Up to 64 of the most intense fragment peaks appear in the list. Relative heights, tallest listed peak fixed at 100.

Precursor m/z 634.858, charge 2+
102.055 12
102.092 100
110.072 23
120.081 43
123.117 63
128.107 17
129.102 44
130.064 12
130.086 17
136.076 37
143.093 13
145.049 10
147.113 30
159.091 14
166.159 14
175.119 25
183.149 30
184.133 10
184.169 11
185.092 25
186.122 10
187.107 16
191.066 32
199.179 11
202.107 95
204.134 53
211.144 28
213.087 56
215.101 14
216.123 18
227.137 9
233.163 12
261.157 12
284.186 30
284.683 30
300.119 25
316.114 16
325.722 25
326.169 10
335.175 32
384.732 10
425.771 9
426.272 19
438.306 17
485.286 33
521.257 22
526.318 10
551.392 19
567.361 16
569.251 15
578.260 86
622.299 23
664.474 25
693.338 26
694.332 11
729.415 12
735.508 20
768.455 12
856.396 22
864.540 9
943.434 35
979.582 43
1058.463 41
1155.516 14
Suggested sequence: KPLVIIAEDVDG 90%
Modified residues: none | Theoretical neutral mass: 1267.7024 Da | Intensity explained: 11% | Cleavages seen: 7 of 11 | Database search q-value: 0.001 | Protein match: 60 kDa heat shock protein, mitochondrial (Hspd1, P63038) | Position in protein: 269-280 | Neutral mass: 1267.701 Da | Order not fixed by the main ion series: K1-V4, D11-G12
Annotation: y2 +DG = 191.07; b4 = 438.31; b5 +I = 551.39; b6 +I = 664.47; b7 +A = 735.51; b8 +E = 864.54; b9 +D = 979.58; imm. E = 102.06

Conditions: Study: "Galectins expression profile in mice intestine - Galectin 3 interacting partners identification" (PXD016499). The sample was sourced from Mus musculus. Sample details: strain: C57BL/6; material: jejunum enterocytes. Digestion: trypsin. Tandem mass spectra were obtained by HCD.